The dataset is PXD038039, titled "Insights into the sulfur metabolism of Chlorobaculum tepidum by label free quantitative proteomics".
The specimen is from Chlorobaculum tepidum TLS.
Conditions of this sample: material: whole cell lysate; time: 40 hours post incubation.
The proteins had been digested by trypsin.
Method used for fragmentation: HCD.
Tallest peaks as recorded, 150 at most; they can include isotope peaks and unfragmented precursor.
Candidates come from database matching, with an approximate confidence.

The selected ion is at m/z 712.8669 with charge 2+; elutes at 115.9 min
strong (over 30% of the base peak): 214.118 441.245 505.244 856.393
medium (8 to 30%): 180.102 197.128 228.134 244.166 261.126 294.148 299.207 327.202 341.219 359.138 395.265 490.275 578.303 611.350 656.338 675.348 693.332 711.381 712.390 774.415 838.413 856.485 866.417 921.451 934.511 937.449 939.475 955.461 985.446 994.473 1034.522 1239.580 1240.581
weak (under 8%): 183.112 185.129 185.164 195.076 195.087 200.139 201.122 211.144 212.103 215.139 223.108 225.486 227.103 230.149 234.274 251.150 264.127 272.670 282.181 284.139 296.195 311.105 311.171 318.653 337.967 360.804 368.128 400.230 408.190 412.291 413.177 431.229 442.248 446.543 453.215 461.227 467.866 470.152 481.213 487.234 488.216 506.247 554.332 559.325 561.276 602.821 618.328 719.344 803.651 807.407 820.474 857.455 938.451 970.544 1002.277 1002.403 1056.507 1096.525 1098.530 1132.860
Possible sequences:
- VGGLLM(+15.99)YGIPNM(+15.99)K 99%
Modified residues: oxidation on M6 and oxidation on M12
Molecular formula: C63H105N15O18S2
Calculated mass: 1423.7203 Da
Explained intensity: 46%
Backbone bonds with an ion: 9 of 12
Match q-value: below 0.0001
Source protein: Glutamate synthase, small subunit (gltD-2, Q8KFC5)
Protein positions: 187-199
Species: Chlorobaculum tepidum
Observed mass: 1423.719 Da
Assigned peaks:
- 214.118: b(3)
- 228.134: int GGL
- 230.149: y(2)-64
- 294.148: y(2)
- 299.207: a(4)
- 327.202: b(4)
- 341.219: int GGLL
- 359.138: int PNM(+15.99)
- 368.128: int M(+15.99)YG
- 408.190: y(3)
- 431.229: int GLLM(+15.99)
- 441.245: y(4)-64
- 442.248: y(4)-64 M+1
- 481.213: int LM(+15.99)YG
- 487.234: y(4)-18
- 488.216: y(4)-17
- 505.244: y(4)
- 506.247: y(4) M+1
- 554.332: y(5)-64
- 611.350: y(6)-64
- 618.328: y(5)
- 675.348: y(6)
- 774.415: y(7)-64
- 807.407: b(8)
- 838.413: y(7)
- 921.451: y(8)-64
- 985.446: y(8)
- 1098.530: y(9)
Likely also present: IGVVHGSGIGGM(+15.99)TVYDQQFR (3+, m/z 713.02): y(4) 578.303, y(5) 693.332, y(6) 856.393, b(11) 934.511, y(7) 955.461, y(8) 1056.507